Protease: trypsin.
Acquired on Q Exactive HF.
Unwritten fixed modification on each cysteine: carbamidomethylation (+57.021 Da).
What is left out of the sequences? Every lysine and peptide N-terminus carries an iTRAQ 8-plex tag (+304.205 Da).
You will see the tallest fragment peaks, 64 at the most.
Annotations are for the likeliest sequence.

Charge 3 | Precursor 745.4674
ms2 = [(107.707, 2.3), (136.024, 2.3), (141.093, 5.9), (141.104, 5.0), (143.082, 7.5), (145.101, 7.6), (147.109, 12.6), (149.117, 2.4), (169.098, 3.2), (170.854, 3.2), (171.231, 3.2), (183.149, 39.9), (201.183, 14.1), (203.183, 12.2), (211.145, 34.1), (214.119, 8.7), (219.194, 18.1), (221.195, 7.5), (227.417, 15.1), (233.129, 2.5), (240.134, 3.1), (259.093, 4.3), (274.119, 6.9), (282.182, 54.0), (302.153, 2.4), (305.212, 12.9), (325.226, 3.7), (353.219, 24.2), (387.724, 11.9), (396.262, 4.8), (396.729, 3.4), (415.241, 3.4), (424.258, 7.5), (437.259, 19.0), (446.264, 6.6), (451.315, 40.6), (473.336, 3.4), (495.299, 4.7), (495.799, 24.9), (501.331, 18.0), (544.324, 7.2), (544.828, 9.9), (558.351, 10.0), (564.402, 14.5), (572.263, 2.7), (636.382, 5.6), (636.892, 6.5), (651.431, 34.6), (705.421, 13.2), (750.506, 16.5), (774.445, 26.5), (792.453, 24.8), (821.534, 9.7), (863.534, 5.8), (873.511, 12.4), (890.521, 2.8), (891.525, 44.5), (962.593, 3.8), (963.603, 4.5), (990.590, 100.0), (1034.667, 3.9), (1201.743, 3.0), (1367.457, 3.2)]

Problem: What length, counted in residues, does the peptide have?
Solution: Number of residues: 17.

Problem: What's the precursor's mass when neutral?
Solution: From (m/z − 1.00728) × 3 we get 2233.380 Da.

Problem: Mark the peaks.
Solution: 451.315 y1, 564.402 y2, 651.431 y3, 750.506 y4, 821.534 y5, 963.603 y7, 1034.667 y8, 501.331 b2, 558.351 b3, 705.421 b4, 792.453 b5, 891.525 b6, 990.590 b7, 774.445 b5-H2O, 873.511 b6-H2O, 473.336 a2, 962.593 a7, 143.082 internal AA, 183.149 internal PI-CO, 211.145 internal PI, 214.119 internal AAA, 282.182 internal PIA, 353.219 internal PIAA, 305.212 tag ion

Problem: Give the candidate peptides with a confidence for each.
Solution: PVGFSVVPIAAAAVSLK
Confidence: probable

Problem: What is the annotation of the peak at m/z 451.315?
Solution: The ion y1 accounts for m/z 451.315: the last residue (K), charge 1+.

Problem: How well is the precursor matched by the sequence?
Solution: Calculation gives m/z 745.4626, hence an error of +6.4 ppm.